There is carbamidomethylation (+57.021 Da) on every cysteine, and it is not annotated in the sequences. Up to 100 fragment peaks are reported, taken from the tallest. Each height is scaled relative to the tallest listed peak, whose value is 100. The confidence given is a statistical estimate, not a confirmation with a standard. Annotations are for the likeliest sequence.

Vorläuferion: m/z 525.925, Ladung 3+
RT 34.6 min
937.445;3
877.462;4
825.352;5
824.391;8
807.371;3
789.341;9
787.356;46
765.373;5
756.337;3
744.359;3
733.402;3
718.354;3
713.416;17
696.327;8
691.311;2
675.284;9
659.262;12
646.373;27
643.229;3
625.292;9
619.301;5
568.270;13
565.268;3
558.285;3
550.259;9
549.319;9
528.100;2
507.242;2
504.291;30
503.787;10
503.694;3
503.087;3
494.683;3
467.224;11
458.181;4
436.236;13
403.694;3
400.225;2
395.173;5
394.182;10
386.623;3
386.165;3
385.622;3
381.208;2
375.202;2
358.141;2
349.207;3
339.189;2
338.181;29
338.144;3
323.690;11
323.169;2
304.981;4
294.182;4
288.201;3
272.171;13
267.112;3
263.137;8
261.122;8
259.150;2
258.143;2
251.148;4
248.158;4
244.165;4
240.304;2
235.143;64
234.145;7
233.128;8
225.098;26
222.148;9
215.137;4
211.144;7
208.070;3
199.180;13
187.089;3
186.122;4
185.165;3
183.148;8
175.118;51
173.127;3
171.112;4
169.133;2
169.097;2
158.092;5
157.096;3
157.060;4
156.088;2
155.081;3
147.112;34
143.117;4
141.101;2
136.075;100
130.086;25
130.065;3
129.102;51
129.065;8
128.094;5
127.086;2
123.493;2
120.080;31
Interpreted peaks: 129.10 (y1-H2O), 130.09 (y1-NH3), 147.11 (y1), 225.10 (b2), 248.16 (y2), 323.69 (y6++), 338.18 (b3), 349.21 (y3), 436.24 (y4), 467.22 (b4), 549.32 (y5), 550.26 (b5-H2O), 568.27 (b5), 646.37 (y6), 733.40 (y7), 756.34 (b7), 825.35 (b8-H2O), 877.46 (y9)
Best match: SHLETMGSSPLSTTK
Est. probability: 99%
Also possible: nothing close
Modifications: none
Formula: C65H110N18O25S
Calculated monoisotopic mass: 1574.7610 Da
Intensity explained: 29%
Bond coverage: 13 of 14
Protein: Serine/threonine-protein kinase 11-interacting protein (Stk11ip, Q3TAA7)
Position in protein: 436-450
Species: Mus musculus

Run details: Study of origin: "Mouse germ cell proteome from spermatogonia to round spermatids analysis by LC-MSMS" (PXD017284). The sample was sourced from Mus musculus. Proteolytic enzyme: trypsin. Fragmentation by HCD; spectra measured on Q Exactive HF.